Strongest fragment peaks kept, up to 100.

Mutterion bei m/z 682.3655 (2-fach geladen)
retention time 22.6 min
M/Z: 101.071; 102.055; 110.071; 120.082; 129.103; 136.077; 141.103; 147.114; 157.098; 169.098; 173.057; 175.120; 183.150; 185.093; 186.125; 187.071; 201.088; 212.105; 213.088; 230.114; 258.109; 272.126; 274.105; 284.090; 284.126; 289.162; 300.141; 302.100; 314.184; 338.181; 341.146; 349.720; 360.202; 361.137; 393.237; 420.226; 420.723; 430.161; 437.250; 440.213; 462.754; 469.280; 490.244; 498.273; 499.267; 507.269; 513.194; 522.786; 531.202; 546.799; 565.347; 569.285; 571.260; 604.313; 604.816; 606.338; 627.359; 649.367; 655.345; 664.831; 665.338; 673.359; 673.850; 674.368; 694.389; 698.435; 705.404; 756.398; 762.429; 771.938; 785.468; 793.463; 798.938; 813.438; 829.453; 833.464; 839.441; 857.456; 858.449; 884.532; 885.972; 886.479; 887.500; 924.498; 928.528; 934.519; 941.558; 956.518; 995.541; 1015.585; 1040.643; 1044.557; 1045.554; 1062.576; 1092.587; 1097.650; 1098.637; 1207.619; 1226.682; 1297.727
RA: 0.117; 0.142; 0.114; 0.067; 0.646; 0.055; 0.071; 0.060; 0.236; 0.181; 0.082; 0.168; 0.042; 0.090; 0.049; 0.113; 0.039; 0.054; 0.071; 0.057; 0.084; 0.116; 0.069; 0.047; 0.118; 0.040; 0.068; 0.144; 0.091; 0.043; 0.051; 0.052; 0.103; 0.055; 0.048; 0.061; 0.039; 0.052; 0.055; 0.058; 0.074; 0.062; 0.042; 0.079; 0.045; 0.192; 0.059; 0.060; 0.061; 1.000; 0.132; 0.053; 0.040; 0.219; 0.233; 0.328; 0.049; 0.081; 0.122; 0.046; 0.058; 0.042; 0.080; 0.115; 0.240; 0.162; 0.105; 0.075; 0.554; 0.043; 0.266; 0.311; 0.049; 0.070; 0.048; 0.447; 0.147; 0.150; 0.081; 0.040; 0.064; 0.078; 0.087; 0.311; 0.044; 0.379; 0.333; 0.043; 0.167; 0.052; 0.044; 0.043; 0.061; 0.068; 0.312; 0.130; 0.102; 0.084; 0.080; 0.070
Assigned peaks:
175.120,y1 +R
338.181,y2 +Y
437.250,y3 +V
565.347,y4 +K
694.389,y5 +E
793.463,y6 +V
924.498,y7 +M
462.754,y7^2+
995.541,y8 +A
498.273,y8^2+
1092.587,y9 +P
546.799,y9^2+
1207.619,y10 +D
604.313,y10^2+
157.098,b2 +GV
272.126,b3 +D
440.213,b5 +PA
571.260,b6 +M
420.226,y3-17
129.103,a2
673.359,precursor-18^2+
673.850,precursor-17^2+
284.126,internal-DPA
300.141,internal-PAM
102.055,immonium E
136.077,immonium Y
604.816,y10^2+ iso1
What it could be:
- GVDPAMVEKVYR (confidence 0.90)
PTMs: none; Matched intensity: 41%; Bond coverage: 10 of 11; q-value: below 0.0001; From protein: Prephenate dehydratase (SAMN02745219_00385, A0A1M6BC41); Residues: 382-393; Neutral mass: 1362.716 Da; Order taken from the database: G1-V2
Probable second peptide in the scan: DGEQTAGVVFANR, charge 2, m/z 682.33; its peaks: b2 173.057, y2 289.162, b3 302.100, y3 360.202, b4 430.161, y4 507.269, y5 606.338, y6 705.404, y7 762.429, y8 833.464, y9 934.519, y10 1062.576

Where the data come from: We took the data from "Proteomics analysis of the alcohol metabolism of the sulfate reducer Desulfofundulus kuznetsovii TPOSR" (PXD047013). Species of origin: Desulfofundulus sp. TPOSR. The digesting enzyme was trypsin. Instrument used: Orbitrap Exploris 480. Fragmentation used: HCD.